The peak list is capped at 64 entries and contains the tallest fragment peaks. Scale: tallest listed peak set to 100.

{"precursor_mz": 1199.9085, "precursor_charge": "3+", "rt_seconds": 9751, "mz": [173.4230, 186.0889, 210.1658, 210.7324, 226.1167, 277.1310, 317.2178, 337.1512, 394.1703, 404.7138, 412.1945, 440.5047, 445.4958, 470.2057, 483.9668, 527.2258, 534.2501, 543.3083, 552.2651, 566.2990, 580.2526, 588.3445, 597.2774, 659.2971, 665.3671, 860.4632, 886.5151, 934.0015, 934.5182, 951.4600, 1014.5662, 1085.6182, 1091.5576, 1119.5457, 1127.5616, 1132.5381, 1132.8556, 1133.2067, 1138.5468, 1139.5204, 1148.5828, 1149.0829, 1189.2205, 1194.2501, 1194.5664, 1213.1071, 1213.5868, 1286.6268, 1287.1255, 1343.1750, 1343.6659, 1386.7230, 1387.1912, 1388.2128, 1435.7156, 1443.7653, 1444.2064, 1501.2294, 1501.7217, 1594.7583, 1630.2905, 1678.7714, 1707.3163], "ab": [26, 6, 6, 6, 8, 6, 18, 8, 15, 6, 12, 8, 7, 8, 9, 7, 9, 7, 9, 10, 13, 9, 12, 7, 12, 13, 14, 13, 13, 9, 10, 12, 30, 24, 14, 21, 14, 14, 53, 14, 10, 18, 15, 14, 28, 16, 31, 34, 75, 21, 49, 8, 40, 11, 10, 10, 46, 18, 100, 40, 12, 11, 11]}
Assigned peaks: y_3 (317.2178); y_5 (588.3445); y_8 (886.5151); y_9 (1014.5662); y_10 (1085.6182); y_10^2+ (543.3083); y_16^2+ (860.4632); y_17^2+ (934.0015); y_21^2+ (1148.5828); y_22^2+ (1213.1071); y_23^2+ (1286.6268); y_24^2+ (1343.1750); y_27^2+ (1501.2294); b_2 (186.0889); b_6 (597.2774); b_5-NH3 (394.1703); b_6-NH3 (580.2526); precursor-NH3^3+ (1194.2501); int. PAWD (470.2057); y_21^2+ M+1 (1149.0829); y_23^2+ M+1 (1287.1255); y_24^2+ M+1 (1343.6659)
Candidate: GQGPAWDNSLFEDNAEFGYGMLLAQNAIRDGLK
Confidence in the match: 0.90
Elemental formula: C159H237N43O51S | Monoisotopic mass: 3596.6994 Da | Intensity explained: 36% | Measured neutral mass: 3596.704 Da

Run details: Recorded for this sample: material: cell lysate; treatment: vehicle (DMSO); time: 4 h. For digestion, trypsin was used. Recorded on Orbitrap Fusion.